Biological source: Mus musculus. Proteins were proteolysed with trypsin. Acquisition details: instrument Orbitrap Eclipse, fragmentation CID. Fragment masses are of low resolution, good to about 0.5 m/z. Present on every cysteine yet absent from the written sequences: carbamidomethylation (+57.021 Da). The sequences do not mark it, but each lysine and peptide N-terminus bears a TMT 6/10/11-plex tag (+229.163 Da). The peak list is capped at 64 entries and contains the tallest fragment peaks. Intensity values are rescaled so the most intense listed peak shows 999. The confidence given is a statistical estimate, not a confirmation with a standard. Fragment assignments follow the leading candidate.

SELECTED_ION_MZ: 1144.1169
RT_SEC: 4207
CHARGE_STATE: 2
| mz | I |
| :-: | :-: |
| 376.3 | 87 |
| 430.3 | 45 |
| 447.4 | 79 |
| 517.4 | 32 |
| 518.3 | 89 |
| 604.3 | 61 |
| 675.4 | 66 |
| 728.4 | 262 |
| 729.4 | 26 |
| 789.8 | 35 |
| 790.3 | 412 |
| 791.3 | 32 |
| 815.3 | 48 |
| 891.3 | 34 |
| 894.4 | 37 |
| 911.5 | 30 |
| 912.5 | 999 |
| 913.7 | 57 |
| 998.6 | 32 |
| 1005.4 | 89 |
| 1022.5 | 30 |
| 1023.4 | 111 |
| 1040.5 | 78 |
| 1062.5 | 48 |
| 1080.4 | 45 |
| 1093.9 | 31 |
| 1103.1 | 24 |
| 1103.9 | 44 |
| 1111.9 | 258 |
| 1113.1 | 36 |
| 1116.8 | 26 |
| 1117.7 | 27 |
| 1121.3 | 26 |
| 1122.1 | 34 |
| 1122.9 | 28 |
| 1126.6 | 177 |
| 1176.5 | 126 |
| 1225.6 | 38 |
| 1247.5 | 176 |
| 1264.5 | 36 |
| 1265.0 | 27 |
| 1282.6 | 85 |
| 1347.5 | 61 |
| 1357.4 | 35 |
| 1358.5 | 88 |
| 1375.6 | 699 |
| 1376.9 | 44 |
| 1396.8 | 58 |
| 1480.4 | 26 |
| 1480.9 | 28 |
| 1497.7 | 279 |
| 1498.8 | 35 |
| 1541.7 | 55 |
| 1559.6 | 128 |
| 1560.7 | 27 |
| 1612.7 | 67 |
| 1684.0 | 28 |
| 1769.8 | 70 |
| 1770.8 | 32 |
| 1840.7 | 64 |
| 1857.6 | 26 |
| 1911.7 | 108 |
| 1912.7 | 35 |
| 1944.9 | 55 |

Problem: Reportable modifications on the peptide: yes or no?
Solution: The answer is no.

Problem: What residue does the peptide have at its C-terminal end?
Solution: Lysine, i.e. K.

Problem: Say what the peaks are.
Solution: y1 at 376.3, y2 at 447.4, y3 at 518.3, y5 at 728.4, y6 at 815.3, y7 at 912.5, y8 at 1040.5, y9 at 1111.9, y10 at 1225.6, y11 at 1282.6, y12 at 1396.8, y13 at 1497.7, y14 at 1612.7, y15 at 1684.0, y18 at 1944.9, b3 at 517.4, b4 at 604.3, b5 at 675.4, b6 at 790.3, b7 at 891.3, b8 at 1005.4, b9 at 1062.5, b10 at 1176.5, b11 at 1247.5, b12 at 1375.6, b14 at 1559.6, b16 at 1769.8, b18 at 1911.7, y7-H2O at 894.4, y8-H2O at 1022.5, y8-NH3 at 1023.4, b12-H2O at 1357.4, b12-NH3 at 1358.5, b14-H2O at 1541.7, a12 at 1347.5, y5 iso1 at 729.4, b6 iso1 at 791.3, y13 iso1 at 1498.8, b14 iso1 at 1560.7, b18 iso1 at 1912.7

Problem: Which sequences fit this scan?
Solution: LSSSADTNGNAQPSPLAAK
Match confidence: 99%

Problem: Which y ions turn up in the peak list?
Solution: y1, y2, y3, y5, y6, y7, y8, y9, y10, y11, y12, y13, y14, y15 and y18.

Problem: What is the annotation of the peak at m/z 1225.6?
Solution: The peak at m/z 1225.6 is the ion y10, which here means the last 10 residues (NAQPSPLAAK), charge 1+.

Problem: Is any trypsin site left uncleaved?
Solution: No missed cleavages.